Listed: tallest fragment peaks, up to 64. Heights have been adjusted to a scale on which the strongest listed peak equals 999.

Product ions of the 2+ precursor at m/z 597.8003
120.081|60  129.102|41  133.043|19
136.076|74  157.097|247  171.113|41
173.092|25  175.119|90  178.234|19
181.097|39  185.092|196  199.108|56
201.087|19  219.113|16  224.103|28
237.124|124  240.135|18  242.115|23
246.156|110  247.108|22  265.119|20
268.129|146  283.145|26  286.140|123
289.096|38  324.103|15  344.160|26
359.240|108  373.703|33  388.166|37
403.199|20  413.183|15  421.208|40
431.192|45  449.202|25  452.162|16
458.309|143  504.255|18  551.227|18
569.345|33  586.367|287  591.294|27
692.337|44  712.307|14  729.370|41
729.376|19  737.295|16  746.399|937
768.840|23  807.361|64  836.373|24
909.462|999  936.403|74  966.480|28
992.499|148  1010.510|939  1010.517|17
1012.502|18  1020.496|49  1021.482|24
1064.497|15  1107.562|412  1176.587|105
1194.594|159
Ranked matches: {"SPTYC[Carbamidomethyl]QVIAR": 0.99}
Mods: carbamidomethylation on C5 | Formula: C51H83N15O16S | Precursor error: -0.2 ppm | Explained intensity: 87% | Cleavages seen: 9 of 9 | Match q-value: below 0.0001 | Organism: Trichoplusia ni
Fragment annotation: 133.043 Imm-C(cam), 136.076 Imm-Y, 157.097 a(2), 171.113 int(PT-CO), 175.119 y(1), 181.097 int(PT-H2O), 185.092 b(2), 199.108 int(PT), 237.124 int(TY-CO), 246.156 y(2), 247.108 int(TY-H2O), 265.119 int(TY), 268.129 b(3)-H2O, 286.140 b(3), 289.096 int(C[Carbamidomethyl]Q), 324.103 int(YC[Carbamidomethyl]), 359.240 y(3), 373.703 y(6)^2+, 388.166 int(C[Carbamidomethyl]QV), 421.208 a(4), 431.192 b(4)-H2O, 449.202 b(4), 452.162 int(YC[Carbamidomethyl]Q), 458.309 y(4), 551.227 int(YC[Carbamidomethyl]QV), 569.345 y(5)-NH3, 586.367 y(5), 729.370 y(6)-NH3, 737.295 b(6), 746.399 y(6), 909.462 y(7), 992.499 y(8)-H2O, 1010.510 y(8), 1107.562 y(9), 1194.594 p

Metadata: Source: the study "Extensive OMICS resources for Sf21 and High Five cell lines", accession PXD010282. Species in the dataset: Spodoptera frugiperda and Trichoplusia ni. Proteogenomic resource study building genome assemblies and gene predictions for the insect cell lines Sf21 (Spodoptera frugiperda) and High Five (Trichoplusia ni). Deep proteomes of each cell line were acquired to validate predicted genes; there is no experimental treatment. Experimental condition: strain: High Five; material: cells; extract: tryptic peptides, high pH reversed-phase prefractionated; method: MaxQuant Andromeda peak list, HCD FTMS. Protease: trypsin. These are deconvoluted peaks, so an ion of higher charge, the precursor included, can appear at its 1+ m/z.